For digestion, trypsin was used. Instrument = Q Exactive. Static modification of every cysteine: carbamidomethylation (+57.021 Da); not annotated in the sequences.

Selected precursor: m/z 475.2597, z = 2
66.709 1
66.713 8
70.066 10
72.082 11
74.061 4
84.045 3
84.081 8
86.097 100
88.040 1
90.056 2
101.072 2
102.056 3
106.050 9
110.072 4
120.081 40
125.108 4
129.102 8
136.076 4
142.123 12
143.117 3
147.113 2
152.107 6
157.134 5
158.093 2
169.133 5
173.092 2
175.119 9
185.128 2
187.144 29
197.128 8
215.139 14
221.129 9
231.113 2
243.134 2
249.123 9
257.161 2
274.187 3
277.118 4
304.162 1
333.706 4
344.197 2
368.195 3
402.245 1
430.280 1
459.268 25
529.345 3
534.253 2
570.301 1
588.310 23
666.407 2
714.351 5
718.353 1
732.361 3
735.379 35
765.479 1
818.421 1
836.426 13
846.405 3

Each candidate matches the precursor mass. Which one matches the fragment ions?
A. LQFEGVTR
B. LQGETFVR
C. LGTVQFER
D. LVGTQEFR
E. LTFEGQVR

LTFEGQVR (E). Ion types: b and y; matched: 2 for A, 3 for B, 3 for C, 2 for D and 9 for E.

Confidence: confident
Matched peaks: 86.097 (immonium L/I), 120.081 (immonium F), 735.379 (y6), 187.144 (a2), 459.268 (y4), 588.310 (y5), 215.139 (b2), 836.426 (y7), 72.082 (immonium V), 175.119 (y1), 221.129 (int(TF-CO)), 249.123 (int(TF)), 197.128 (b2-H2O), 277.118 (int(FE)), 74.061 (immonium T), 102.056 (immonium E), 368.195 (y6^2), 84.045 (immonium E-H2O), 274.187 (y2), 101.072 (immonium Q), 344.197 (b3-H2O), 231.113 (int(TF-H2O)), 158.093 (y1-NH3), 257.161 (y2-NH3), 402.245 (y3), 818.421 (y7-H2O), 718.353 (y6-NH3), 570.301 (y5-H2O)